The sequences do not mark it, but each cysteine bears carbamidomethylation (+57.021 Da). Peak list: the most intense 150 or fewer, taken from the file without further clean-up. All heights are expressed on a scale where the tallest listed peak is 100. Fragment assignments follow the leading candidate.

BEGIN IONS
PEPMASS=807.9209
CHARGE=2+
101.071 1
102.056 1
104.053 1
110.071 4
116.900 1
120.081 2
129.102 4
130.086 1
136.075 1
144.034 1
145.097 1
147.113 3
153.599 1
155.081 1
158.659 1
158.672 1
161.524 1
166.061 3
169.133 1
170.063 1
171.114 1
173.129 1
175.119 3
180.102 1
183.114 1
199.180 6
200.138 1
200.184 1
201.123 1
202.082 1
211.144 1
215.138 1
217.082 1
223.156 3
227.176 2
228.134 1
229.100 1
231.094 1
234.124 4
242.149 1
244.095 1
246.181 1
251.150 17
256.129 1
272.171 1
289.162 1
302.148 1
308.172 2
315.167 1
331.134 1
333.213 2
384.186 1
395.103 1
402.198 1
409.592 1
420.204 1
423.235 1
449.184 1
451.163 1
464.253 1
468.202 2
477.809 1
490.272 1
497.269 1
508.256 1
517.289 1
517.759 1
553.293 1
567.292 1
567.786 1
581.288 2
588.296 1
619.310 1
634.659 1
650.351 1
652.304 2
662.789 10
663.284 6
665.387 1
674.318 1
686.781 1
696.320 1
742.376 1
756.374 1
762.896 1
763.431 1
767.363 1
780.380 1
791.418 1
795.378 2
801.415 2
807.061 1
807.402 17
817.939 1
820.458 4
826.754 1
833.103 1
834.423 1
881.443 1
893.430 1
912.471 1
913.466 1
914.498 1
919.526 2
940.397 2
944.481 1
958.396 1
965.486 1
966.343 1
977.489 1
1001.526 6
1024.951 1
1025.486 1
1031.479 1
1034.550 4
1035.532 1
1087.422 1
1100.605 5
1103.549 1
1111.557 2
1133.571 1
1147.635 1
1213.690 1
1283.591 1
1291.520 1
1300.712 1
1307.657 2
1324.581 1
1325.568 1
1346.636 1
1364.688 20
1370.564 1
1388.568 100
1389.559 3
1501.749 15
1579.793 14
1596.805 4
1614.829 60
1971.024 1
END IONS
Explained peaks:
- 1614.83: p
- 1364.69: y13
- 251.15: b2
- 1501.75: y14
- 129.10: y1-H2O
- 820.46: y8
- 110.07: imm. H
- 1034.55: y10
- 147.11: y1
- 223.16: a2
- 919.53: y9
- 1307.66: y12
- 468.20: b4
- 581.29: b5
- 308.17: b3
- 795.38: b7
- 333.21: y3
- 464.25: y4
- 650.35: y6
- 246.18: y2
- 1147.64: y11
- 965.49: b9
- 130.09: y1-NH3
- 1133.57: b11-H2O
- 104.05: imm. M
- 553.29: a5
- 742.38: y14-H2O²⁺
- 567.29: b11-H2O²⁺
- 517.76: b10-H2O²⁺
- 763.43: y7
What it could be:
#1 LHGCIDVGLSVMSVK 99%
Modifications: only the fixed ones; Calculated mass: 1613.8269 Da; Backbone bonds with an ion: 13 of 14; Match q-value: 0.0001

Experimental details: This sample is of Homo sapiens origin. Conditions of this sample: strain: HCT116; material: cells; treatment: DSP crosslinking; extract: immunoprecipitation, on-bead tryptic digest. The proteins had been digested by trypsin. The data come from Q Exactive Plus. Fragment m/z values are singly charged equivalents where a charge could be assigned, and as recorded otherwise.